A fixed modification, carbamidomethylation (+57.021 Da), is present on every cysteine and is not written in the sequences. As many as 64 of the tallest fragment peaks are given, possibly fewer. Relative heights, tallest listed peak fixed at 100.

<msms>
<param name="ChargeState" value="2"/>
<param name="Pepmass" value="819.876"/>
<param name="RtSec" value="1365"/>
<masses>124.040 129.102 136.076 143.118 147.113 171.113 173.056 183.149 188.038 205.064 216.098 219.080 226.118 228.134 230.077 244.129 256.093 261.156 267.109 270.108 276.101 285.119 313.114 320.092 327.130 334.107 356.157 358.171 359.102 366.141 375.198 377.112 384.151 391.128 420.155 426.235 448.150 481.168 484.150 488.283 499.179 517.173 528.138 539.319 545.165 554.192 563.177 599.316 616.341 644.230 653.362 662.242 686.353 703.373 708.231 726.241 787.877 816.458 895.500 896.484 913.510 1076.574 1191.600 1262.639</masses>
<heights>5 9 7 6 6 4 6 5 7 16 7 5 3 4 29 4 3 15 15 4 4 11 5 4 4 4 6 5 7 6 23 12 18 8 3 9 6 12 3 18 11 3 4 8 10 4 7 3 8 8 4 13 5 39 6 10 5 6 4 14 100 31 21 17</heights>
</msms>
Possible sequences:
#1 GDGM[Oxidation]ADYPISQLNNK: 0.99
Intensity explained: 83% | Cleavages seen: 13 of 14 | Protein's organism: Acetivibrio thermocellus | Measured neutral mass: 1637.737 Da | Specificity: one end was not made by the enzyme | Residues whose order the peaks leave open: G1-D2
Annotation:
y1-H2O	129.102
Y immonium	136.076
y1	147.113
b2	173.056
int GM[Oxidation]	205.064
int SQ	216.098
int M[Oxidation]A	219.080
int LN	228.134
b3	230.077
y2-NH3	244.129
y2	261.156
int GM[Oxidation]A	276.101
b4-CH4SO	313.114
int DGM[Oxidation]	320.092
int M[Oxidation]AD	334.107
y3-NH3	358.171
b4-H2O	359.102
y3	375.198
b4	377.112
b5-CH4SO	384.151
int DGM[Oxidation]A	391.128
a5	420.155
int PISQ	426.235
b5	448.150
y4	488.283
b6-CH4SO	499.179
int PISQL	539.319
b6-H2O	545.165
b6	563.177
y5-NH3	599.316
y5	616.341
int PISQLN	653.362
b7-CH4SO	662.242
y6-NH3	686.353
y6	703.373
b7-H2O	708.231
b7	726.241
precursor-CH4SO(2+)	787.877
y7	816.458
y8-H2O	895.500
y8-NH3	896.484
y8	913.510
y9	1076.574
y10	1191.600
y11	1262.639

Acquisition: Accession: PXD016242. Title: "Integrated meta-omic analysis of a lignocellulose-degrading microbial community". The sample: organism: SEM1b microbial consortium (Ruminiclostridium thermocellum, Coprothermobacter proteolyticus, Methanothermobacter thermautotrophicus and others); material: cells from culture; medium: spruce cellulose medium; time: 38 h. enzyme=trypsin. Spectra were recorded on Q Exactive using HCD fragmentation.